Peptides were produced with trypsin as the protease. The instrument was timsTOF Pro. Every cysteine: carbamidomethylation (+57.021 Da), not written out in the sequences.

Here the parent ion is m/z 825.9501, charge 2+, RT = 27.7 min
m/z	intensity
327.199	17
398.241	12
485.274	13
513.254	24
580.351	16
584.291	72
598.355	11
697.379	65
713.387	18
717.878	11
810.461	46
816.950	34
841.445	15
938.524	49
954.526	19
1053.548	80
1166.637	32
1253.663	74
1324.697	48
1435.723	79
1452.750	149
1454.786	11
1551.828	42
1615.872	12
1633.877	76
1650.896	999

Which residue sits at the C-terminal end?
Arginine, R.

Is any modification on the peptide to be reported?
Negative.

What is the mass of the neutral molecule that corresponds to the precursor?
M = (m/z − 1.00728) × 2 = 1649.886 Da.

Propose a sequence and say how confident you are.
VVQASLDQLLANSHR (99%)

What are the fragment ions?
327.199: b3, 398.241: b4, 485.274: b5, 513.254: y4, 580.351: b6-H2O, 584.291: y5, 598.355: b6, 697.379: y6, 713.387: b7, 717.878: y13-H2O(2+), 810.461: y7, 816.950: precursor-H2O(2+), 841.445: b8, 938.524: y8, 954.526: b9, 1053.548: y9, 1166.637: y10, 1253.663: y11, 1324.697: y12, 1435.723: y13-NH3, 1452.750: y13, 1551.828: y14, 1650.896: precursor

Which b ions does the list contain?
b3, b4, b5, b6, b7, b8 and b9.

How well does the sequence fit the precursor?
Error +0.4 ppm vs. calculated m/z 825.9497.

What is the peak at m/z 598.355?
m/z 598.355: b6, the first 6 residues (VVQASL), charge 1+.

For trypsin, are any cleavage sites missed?
Zero.